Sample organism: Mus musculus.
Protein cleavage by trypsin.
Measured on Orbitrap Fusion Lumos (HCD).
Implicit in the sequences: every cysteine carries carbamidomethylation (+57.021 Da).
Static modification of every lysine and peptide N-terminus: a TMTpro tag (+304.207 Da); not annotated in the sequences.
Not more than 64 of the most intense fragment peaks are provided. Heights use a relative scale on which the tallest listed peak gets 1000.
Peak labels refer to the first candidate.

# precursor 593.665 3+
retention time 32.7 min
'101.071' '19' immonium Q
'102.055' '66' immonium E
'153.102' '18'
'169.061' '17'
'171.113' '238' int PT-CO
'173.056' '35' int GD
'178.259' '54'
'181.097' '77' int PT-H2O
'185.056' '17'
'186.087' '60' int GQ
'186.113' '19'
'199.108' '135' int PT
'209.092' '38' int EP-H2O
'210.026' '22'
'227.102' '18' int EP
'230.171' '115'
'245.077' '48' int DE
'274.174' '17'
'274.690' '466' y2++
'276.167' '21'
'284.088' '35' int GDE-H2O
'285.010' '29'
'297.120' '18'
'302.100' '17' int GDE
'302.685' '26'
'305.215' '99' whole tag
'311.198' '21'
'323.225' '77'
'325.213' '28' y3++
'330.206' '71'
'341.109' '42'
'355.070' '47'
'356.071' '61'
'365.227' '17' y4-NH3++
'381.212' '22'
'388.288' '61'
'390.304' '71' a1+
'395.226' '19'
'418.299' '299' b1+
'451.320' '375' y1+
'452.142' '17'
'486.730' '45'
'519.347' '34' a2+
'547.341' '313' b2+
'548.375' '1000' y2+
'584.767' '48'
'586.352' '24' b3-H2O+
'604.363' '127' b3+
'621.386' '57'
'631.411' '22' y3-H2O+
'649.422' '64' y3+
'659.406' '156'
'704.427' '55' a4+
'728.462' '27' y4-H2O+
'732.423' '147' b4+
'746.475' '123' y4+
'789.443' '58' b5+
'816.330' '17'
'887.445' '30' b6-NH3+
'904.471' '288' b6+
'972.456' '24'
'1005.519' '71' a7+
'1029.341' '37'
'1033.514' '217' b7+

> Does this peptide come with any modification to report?
No modifications to list.

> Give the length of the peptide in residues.
11 residues in total.

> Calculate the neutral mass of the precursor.
Applying (m/z − 1.00728) × 3 yields 1777.973 Da.

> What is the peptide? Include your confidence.
LEGQGDEPTPK [very strong, 99%]

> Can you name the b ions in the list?
b1, b2, b3, b4, b5, b6 and b7.

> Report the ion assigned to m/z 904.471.
m/z 904.471 is due to b6+, that is, the first 6 residues (LEGQGD), charge 1+.

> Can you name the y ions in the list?
y1, y2, y3 and y4.